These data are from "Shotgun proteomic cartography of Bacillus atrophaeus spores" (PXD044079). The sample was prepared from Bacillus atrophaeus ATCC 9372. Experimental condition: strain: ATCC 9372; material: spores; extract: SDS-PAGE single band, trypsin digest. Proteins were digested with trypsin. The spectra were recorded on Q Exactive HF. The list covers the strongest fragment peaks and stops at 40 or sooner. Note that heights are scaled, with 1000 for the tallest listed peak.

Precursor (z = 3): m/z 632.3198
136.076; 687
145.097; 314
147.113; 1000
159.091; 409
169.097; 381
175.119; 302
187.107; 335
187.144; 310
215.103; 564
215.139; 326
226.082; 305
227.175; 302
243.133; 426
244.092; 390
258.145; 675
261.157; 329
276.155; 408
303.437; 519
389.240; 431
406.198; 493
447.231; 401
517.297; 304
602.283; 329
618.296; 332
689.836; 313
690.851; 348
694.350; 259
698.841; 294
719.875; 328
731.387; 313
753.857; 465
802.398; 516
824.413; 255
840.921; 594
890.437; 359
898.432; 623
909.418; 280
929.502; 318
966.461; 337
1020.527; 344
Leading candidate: none found